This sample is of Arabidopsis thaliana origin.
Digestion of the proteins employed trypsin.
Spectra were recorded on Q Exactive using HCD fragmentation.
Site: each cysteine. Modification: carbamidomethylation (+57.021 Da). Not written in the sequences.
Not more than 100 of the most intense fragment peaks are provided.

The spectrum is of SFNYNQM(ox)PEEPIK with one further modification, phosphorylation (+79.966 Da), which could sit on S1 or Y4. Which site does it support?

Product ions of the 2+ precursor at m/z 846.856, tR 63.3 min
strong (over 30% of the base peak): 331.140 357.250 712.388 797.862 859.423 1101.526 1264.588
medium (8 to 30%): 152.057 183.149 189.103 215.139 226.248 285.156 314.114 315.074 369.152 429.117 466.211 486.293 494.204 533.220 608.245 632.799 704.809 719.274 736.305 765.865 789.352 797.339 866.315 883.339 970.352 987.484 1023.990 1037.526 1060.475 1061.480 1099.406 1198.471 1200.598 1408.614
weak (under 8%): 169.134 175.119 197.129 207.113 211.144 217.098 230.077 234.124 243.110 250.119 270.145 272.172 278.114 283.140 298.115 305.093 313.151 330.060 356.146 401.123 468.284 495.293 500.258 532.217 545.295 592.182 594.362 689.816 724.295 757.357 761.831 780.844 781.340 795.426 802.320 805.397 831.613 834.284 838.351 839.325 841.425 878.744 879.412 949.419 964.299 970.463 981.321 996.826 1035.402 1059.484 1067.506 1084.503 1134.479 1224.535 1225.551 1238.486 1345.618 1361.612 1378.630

The site of modification is S1; the peptide is S(ph)FNYNQM(ox)PEEPIK. Localization to S1 is in line with b(3) at 429.117, y(10)^2+ at 632.799 and y(10) at 1264.588; localization to Y4 is not.

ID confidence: almost certain
Marked peaks: 712.39 (y(6)); 797.86 (precursor-H3PO4^2+); 357.25 (y(3)); 331.14 (b(3)-H3PO4); 1101.53 (y(9)); 1264.59 (y(10)); 859.42 (y(7)); 987.48 (y(8)); 883.34 (b(7)-H3PO4); 486.29 (y(4)); 429.12 (b(3)); 494.20 (b(4)-H3PO4); 736.31 (b(6)-H3PO4); 1037.53 (y(9)-CH4SO); 1200.60 (y(10)-CH4SO); 608.25 (b(5)-H3PO4); 183.15 (int PI-CO); 632.80 (y(10)^2+); 315.07 (b(2)); 250.12 (int NY-CO); 689.82 (y(11)^2+); 217.10 (b(2)-H3PO4); 981.32 (b(7)); 211.14 (int PI); 970.46 (y(8)-NH3); 1238.49 (b(10)-H3PO4); 592.18 (b(4)); 795.43 (y(7)-CH4SO); 278.11 (int NY); 964.30 (b(7)-NH3); 243.11 (int NQ); 834.28 (b(6)); 468.28 (y(4)-H2O); 356.15 (int PEE); 1084.50 (y(9)-NH3); 1378.63 (y(11)); 1361.61 (y(11)-NH3); 401.12 (a(3))